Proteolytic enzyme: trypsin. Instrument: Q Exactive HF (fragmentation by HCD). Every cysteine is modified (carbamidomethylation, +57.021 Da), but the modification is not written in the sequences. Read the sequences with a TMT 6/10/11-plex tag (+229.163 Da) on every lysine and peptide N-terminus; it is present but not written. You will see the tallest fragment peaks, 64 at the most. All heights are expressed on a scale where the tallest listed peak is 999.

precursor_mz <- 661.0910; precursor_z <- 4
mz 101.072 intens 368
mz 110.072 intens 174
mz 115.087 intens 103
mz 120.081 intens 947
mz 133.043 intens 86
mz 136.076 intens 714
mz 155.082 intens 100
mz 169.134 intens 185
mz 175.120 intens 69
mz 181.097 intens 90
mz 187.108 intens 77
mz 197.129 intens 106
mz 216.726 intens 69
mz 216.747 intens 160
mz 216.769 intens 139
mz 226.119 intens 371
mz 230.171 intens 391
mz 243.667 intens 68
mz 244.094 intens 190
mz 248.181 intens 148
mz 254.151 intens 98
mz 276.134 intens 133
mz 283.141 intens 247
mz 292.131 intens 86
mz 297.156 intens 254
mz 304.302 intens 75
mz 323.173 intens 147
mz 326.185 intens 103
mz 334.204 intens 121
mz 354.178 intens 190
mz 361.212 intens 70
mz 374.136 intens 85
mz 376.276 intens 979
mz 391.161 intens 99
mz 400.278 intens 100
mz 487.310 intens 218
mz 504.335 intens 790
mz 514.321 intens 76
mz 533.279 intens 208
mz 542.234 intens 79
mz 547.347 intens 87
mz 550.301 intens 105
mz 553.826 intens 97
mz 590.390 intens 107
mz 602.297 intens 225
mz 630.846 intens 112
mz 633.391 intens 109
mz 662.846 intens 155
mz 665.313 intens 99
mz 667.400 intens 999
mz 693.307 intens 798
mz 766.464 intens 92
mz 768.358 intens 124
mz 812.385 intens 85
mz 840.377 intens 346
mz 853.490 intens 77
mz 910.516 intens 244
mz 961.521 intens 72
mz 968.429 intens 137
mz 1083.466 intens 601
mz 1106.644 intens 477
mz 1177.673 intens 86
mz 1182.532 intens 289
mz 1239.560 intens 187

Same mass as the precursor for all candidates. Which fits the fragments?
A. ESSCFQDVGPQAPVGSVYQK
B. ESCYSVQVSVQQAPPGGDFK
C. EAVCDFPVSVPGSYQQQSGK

Choice A (ESSCFQDVGPQAPVGSVYQK).

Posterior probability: 0.99
Annotated peaks: 101.072 is imm Q; 120.081 is imm F; 133.043 is imm C(cam); 136.076 is imm Y; 155.082 is int GP; 169.134 is int PV-CO; 187.108 is int SV; 197.129 is int PV; 226.119 is int PQ; 230.171 is intact tag; 244.094 is int QD; 254.151 is int VGP; 276.134 is int FQ; 283.141 is int GPQ; 292.131 is int YQ; 297.156 is int PQA; 334.204 is y3^2; 354.178 is int GPQA; 376.276 is y1; 391.161 is int FQD; 487.310 is y2-NH3; 504.335 is y2; 533.279 is b3; 550.301 is int PQAPVG; 553.826 is y8^2; 665.313 is a4; 667.400 is y3; 693.307 is b4; 766.464 is y4; 812.385 is a5; 840.377 is b5; 853.490 is y5; 910.516 is y6; 968.429 is b6; 1083.466 is b7; 1106.644 is y8; 1177.673 is y9; 1182.532 is b8; 1239.560 is b9